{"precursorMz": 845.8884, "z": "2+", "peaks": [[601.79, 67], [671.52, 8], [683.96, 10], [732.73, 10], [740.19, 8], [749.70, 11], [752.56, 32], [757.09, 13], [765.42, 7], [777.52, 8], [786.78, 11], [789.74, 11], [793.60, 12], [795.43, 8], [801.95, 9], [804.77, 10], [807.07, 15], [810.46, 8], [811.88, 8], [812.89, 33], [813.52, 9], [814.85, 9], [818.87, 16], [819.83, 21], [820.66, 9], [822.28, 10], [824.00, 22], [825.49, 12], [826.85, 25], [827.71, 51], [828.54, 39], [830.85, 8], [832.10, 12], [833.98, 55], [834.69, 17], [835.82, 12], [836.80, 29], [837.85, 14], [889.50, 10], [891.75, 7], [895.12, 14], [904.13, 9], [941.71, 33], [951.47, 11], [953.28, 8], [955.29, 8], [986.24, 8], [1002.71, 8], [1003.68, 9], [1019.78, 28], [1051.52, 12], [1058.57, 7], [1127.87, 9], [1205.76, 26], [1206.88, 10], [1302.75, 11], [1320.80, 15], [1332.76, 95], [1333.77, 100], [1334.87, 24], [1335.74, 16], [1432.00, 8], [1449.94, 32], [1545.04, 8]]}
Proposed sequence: LKEDGQEEEEDLEK [very likely, 90%]
Modified residues: none | Monoisotopic mass: 1689.7581 Da | Mass error: +2.4 ppm | Bonds covered: 9 of 13 | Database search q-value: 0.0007 | Protein match: Lon N-terminal domain-containing protein (SELMODRAFT_67646, D8R9N8) | Protein positions: 109-122 | Organism: Selaginella moellendorffii | Residues whose order the peaks leave open: G5-Q6, E10-D11, L12-E13
Annotation: 1449.94 is y12, 1205.76 is y10, 1320.80 is y11, 1302.75 is b11, 789.74 is y13(2+), 1206.88 is y10 M+1, 1003.68 is y8-NH3, 1002.71 is y8-H2O, 671.52 is b6, 1545.04 is b13, 1058.57 is b9, 891.75 is y7

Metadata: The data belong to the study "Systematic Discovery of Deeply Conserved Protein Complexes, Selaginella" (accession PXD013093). Species: Selaginella moellendorffii. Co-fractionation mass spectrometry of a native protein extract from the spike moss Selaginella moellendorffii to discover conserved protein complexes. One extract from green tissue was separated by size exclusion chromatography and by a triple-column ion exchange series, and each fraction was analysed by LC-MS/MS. Sample details: run type: fraction series; material: green tissue; extract: native protein extract, size exclusion chromatography; fraction: SEC fraction 26. Protease for the digest: trypsin. The measurements were made on Orbitrap Fusion Lumos. The fragment scans are low resolution (about ±0.5 m/z).